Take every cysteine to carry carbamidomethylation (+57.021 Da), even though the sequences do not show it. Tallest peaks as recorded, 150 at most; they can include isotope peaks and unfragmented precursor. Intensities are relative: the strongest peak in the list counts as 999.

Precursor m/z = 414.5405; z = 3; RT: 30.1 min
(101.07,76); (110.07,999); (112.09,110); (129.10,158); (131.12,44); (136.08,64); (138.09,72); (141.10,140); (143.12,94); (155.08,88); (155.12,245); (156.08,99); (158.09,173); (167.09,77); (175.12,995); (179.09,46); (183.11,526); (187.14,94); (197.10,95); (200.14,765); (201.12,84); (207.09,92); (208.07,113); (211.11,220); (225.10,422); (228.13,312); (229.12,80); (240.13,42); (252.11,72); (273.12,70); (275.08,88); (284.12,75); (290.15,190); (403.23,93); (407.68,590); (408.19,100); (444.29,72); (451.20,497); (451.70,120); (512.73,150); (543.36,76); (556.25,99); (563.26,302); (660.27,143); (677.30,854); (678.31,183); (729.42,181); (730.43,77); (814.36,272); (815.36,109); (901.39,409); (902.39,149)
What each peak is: 175.12 = y1 +R | 290.15 = y2 +D | 403.23 = y3 +L | 563.26 = y4 +C | 677.30 = y5 +N | 814.36 = y6 +H | 407.68 = y6 2+ | 901.39 = y7 +S | 451.20 = y7 2+ | 228.13 = b2 +LN | 158.09 = y1-NH3 | 273.12 = y2-NH3 | 660.27 = y5-NH3 | 556.25 = y9-NH3 2+ | 211.11 = b2-NH3 | 200.14 = a2 | 183.11 = internal IS-H2O | 197.10 = internal SH-CO | 201.12 = internal IS | 207.09 = internal SH-H2O | 225.10 = internal SH | 229.12 = internal LD | 252.11 = internal HN | 275.08 = internal NC | 110.07 = imm. H | 112.09 = imm. R-NH3 | 408.19 = y6 2+ isotope | 451.70 = y7 2+ isotope | 678.31 = y5 isotope | 815.36 = y6 isotope | 902.39 = y7 isotope
Candidate: LNISHNCLDR - 99%
From protein: Acetyl-coenzyme A synthetase (acsA, Q31NI7)
Location: 82-91
Species: Synechococcus elongatus
Neutral mass: 1240.600 Da

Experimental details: The sample originates from Synechococcus elongatus PCC 7942 = FACHB-805. The peptides result from digestion with trypsin. Note that the instrument was Q Exactive.